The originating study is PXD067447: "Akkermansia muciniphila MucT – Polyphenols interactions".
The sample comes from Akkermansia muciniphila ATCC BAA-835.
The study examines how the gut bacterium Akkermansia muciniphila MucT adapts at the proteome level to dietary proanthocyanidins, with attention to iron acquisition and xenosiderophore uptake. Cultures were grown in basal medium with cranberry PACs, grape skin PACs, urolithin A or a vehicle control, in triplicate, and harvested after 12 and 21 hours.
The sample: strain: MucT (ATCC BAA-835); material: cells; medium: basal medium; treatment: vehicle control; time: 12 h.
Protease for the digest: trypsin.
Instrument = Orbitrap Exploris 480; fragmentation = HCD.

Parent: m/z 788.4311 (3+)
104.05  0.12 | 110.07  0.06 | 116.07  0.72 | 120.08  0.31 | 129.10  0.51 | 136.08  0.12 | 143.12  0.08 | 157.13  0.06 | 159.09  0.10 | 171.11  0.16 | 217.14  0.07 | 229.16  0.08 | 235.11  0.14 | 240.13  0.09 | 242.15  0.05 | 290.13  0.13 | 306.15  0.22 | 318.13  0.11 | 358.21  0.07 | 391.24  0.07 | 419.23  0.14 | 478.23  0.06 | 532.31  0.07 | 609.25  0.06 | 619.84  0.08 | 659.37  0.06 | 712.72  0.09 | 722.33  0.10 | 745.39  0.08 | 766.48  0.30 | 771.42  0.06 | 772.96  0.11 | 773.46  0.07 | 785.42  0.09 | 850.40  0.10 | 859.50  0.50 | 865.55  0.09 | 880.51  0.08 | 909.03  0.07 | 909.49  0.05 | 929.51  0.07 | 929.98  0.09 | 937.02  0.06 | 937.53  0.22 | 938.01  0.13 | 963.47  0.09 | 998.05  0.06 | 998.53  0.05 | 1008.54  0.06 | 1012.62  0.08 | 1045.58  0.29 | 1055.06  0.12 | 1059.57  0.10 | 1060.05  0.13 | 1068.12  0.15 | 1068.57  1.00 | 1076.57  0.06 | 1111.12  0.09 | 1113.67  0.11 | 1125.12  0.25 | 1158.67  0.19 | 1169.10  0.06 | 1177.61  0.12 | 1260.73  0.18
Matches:
* VAMKLDKILRDFITNGGFDLP - 90%
PTMs: none; Intensity explained: 17%; From protein: Type I restriction enzyme endonuclease subunit (Amuc_1913, B2UNL0); Residues: 1019-1039; Taxon: Akkermansia muciniphila
Assigned peaks: 104.05 [imm(M)], 116.07 [y1], 120.08 [imm(F)], 143.12 [a2], 171.11 [b2], 229.16 [y2], 937.02 [b17²⁺], 1012.62 [b9]